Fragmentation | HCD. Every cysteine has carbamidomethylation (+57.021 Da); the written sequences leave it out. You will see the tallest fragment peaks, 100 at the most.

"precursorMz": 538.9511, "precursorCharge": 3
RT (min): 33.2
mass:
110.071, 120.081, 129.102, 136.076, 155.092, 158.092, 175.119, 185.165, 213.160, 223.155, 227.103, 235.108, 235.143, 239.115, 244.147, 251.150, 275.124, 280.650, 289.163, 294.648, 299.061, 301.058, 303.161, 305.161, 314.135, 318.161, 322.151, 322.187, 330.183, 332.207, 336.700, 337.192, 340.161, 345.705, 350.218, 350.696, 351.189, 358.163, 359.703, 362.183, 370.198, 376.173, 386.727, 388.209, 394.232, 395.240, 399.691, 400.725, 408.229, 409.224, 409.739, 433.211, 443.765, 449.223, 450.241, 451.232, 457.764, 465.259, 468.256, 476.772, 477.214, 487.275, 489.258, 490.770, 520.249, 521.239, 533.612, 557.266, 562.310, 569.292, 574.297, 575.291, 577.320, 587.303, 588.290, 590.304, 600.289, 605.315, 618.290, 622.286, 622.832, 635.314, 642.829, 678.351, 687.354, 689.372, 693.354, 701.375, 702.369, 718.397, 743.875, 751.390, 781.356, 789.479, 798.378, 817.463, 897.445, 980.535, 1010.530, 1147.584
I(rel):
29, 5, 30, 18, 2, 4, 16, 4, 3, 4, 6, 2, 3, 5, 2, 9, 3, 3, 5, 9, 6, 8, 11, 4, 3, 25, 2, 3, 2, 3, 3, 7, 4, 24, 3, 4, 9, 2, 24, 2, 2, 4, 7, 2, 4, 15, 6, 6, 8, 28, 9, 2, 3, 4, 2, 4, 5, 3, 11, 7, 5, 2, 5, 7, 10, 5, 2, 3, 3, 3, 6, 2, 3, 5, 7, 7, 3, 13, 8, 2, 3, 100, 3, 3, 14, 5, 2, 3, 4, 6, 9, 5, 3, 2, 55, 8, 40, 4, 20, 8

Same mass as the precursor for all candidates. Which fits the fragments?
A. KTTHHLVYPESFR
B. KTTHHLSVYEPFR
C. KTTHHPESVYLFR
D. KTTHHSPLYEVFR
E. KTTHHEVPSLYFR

Answer A: KTTHHLVYPESFR.

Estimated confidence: confident, 99%
Annotated peaks: 110.071: imm H | 120.081: imm F | 136.076: imm Y | 158.092: y1-NH3 | 175.119: y1 | 185.165: int. LV-CO | 213.160: int. LV | 223.155: int. HL-CO | 227.103: int. PE | 235.108: int. SF | 239.115: int. TH | 251.150: int. HL | 275.124: int. HH | 294.648: b5-NH3++ | 303.161: b5++ | 305.161: y2-NH3 | 314.135: int. PES | 318.161: y5++ | 322.151: int. TTH-H2O | 322.187: y2 | 340.161: int. TTH | 350.218: int. HLV | 350.696: b6-H2O++ | 351.189: b6-NH3++ | 358.163: int. THH-H2O | 359.703: b6++ | 376.173: int. THH | 388.209: int. HHL | 399.691: y6++ | 400.725: b7-NH3++ | 409.224: y3 | 449.223: y7++ | 450.241: b4-H2O | 451.232: b4-NH3 | 468.256: b4 | 487.275: int. HHLV | 489.258: int. THHL | 490.770: b8++ | 520.249: y4-H2O | 521.239: y4-NH3 | 574.297: y9++ | 577.320: a5 | 587.303: b5-H2O | 588.290: b5-NH3 | 605.315: b5 | 618.290: y5-NH3 | 635.314: y5 | 642.829: y10++ | 693.354: y11++ | 701.375: b6-NH3 | 718.397: b6 | 743.875: y12++ | 781.356: y6-NH3 | 798.378: y6 | 817.463: b7 | 897.445: y7 | 980.535: b8 | 1010.530: y8 | 1147.584: y9